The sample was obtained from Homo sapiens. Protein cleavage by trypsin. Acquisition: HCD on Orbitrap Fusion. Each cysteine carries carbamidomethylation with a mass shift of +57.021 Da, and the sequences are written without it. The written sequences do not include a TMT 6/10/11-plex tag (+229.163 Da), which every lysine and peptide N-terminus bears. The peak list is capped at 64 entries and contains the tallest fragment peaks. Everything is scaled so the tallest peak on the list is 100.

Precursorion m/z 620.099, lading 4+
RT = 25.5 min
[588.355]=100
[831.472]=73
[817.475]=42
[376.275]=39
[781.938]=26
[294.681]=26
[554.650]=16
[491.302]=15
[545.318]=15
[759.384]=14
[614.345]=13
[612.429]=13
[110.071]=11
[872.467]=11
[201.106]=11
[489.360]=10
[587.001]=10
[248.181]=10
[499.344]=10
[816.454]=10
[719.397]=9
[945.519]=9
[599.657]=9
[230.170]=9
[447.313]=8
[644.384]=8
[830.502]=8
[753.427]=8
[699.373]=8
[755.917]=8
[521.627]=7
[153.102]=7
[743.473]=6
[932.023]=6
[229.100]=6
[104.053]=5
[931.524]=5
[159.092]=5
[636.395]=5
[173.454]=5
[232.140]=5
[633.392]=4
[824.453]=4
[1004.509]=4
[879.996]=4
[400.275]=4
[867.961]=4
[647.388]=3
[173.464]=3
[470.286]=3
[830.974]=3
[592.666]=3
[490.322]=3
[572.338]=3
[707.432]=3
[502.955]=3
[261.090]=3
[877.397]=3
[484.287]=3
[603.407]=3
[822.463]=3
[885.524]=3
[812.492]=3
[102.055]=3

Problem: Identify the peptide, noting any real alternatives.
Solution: AVVLMSHLGRPDGVPMPDK
How sure: 0.99
Lower-ranked matches: nothing close

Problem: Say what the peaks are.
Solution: 104.053 is imm. M, 110.071 is imm. H, 201.106 is int(PM-CO), 229.100 is int(PM), 230.170 is whole tag, 294.681 is y3²⁺, 376.275 is y1, 400.275 is b2, 484.287 is b7²⁺, 491.302 is y2, 499.344 is b3, 521.627 is b13³⁺, 554.650 is b14³⁺, 587.001 is b15³⁺, 588.355 is y3, 612.429 is b4, 647.388 is b10²⁺, 699.373 is y11²⁺, 719.397 is y4, 743.473 is b5, 753.427 is b12²⁺, 755.917 is y12²⁺, 781.938 is b13²⁺, 812.492 is b6-H2O, 816.454 is y5, 822.463 is b14-H2O²⁺, 824.453 is y13²⁺, 830.502 is b6, 831.472 is b14²⁺, 867.961 is y14²⁺, 879.996 is b15²⁺, 945.519 is b16²⁺

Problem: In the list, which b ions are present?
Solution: b2, b3, b4, b5, b6, b7, b10, b12, b13, b14, b15 and b16.

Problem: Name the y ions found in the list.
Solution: y1, y2, y3, y4, y5, y11, y12, y13 and y14.